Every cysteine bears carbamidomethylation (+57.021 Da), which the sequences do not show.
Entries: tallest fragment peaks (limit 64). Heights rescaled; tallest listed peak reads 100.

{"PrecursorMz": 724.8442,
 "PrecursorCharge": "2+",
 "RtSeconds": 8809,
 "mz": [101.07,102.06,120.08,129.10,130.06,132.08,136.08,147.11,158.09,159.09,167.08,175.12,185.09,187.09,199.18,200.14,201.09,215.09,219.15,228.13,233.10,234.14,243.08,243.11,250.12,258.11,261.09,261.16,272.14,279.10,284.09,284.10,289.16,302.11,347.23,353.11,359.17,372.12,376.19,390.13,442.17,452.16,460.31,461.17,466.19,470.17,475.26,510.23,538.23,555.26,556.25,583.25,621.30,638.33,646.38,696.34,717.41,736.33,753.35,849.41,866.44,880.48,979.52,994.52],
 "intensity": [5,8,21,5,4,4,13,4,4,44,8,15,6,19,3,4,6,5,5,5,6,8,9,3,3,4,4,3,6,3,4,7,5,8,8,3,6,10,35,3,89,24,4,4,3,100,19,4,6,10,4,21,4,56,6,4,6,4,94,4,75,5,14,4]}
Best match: [Gln->pyro-Glu]-QGDWLIDYVSNR - confident, 99%
Mods: cyclisation to pyroglutamate on the N-terminus
Chemical formula: C65H93N17O21
Monoisotopic mass: 1447.6732 Da
Error: +0.5 ppm
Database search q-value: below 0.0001
Protein's organism: Dicentrarchus labrax
Precursor neutral mass: 1447.674 Da
Residues the ladder does not order: Q1-D3
Annotation: 175.12 is y1, 289.16 is y2, 376.19 is y3, 475.26 is y4, 638.33 is y5, 753.35 is y6, 866.44 is y7, 979.52 is y8, 284.09 is b3, 470.17 is b4, 583.25 is b5, 696.34 is b6, 158.09 is y1-NH3, 272.14 is y2-NH3, 359.17 is y3-NH3, 621.30 is y5-NH3, 736.33 is y6-NH3, 849.41 is y7-NH3, 452.16 is b4-H2O, 442.17 is a4, 555.26 is a5, 279.10 is internal DY, 302.11 is internal DW, 101.07 is immonium Q, 136.08 is immonium Y, 159.09 is immonium W

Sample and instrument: The sample derives from Dicentrarchus labrax. Experimental condition: material: liver; time: 85 days of feeding. Peptides were generated by digestion with trypsin. Which instrument? Q Exactive.